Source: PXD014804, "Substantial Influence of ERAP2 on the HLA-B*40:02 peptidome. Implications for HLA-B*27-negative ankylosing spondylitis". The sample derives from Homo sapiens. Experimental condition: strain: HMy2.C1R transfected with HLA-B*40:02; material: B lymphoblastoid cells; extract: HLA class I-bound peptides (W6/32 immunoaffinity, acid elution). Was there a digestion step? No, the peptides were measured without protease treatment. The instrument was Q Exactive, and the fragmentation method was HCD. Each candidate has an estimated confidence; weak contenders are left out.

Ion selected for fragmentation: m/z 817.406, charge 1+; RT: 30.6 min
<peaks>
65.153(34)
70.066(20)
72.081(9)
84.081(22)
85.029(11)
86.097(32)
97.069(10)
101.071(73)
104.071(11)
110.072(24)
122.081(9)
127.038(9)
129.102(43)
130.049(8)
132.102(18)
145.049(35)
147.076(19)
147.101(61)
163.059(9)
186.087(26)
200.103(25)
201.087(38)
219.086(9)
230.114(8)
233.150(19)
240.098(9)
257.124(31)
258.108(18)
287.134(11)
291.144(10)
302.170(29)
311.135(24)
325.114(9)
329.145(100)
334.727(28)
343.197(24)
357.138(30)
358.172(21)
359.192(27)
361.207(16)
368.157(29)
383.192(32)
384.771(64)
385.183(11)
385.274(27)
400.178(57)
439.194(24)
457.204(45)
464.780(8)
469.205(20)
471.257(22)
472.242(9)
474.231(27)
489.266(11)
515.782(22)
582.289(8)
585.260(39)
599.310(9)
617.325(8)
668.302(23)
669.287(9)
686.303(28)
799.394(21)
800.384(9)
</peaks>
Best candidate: AEQAGQTL, firm, 99%
Mods: none
Formula: C33H56N10O14
Bonds covered: 6 of 7
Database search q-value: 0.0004
Precursor neutral mass: 816.399 Da
Residues whose order the peaks leave open: A1-E2
Labelled peaks: 329.15 = b3, 101.07 = immonium Q, 400.18 = b4, 457.20 = b5, 585.26 = b6, 201.09 = b2, 86.10 = immonium L/I, 257.12 = internal QAG, 686.30 = b7, 439.19 = b5-H2O, 343.20 = y3-H2O, 668.30 = b7-H2O, 471.26 = y5-H2O, 799.39 = precursor-H2O, 358.17 = internal AGQT, 233.15 = y2, 132.10 = y1, 361.21 = y3, 385.18 = internal QAGQ, 489.27 = y5, 287.13 = internal GQT, 472.24 = y5-NH3, 599.31 = y6-H2O, 800.38 = precursor-NH3, 669.29 = b7-NH3, 617.33 = y6